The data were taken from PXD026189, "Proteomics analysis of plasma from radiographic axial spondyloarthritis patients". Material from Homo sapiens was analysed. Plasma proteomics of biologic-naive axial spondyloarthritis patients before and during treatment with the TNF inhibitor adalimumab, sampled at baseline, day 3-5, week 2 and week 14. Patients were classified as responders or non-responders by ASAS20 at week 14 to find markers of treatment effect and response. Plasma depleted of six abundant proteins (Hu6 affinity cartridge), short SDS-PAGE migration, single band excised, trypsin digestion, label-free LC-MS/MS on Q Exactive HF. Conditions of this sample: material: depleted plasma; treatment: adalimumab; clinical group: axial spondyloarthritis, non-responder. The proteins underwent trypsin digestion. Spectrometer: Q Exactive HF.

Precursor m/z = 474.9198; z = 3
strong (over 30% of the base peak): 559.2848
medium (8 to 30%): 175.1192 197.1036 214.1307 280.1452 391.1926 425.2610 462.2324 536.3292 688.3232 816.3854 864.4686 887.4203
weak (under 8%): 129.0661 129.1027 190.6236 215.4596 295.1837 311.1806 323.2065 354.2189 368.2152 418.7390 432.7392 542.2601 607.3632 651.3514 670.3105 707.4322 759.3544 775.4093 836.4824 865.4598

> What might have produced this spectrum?
  GRPPKAGAEPASER, probability 99%

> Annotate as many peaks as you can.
[(559.2848, "y5"), (197.1036, "b2-NH3"), (280.1452, "y5^2"), (214.1307, "b2"), (462.2324, "y4"), (816.3854, "y8"), (536.3292, "b5"), (864.4686, "b9"), (391.1926, "y3"), (175.1192, "y1"), (688.3232, "y6"), (887.4203, "y9"), (129.0661, "int. AG"), (759.3544, "y7"), (607.3632, "b6"), (311.1806, "b3"), (323.2065, "int. PPK"), (295.1837, "b6-H2O^2"), (432.7392, "b9^2"), (542.2601, "y5-NH3"), (670.3105, "y6-H2O"), (368.2152, "b8^2")]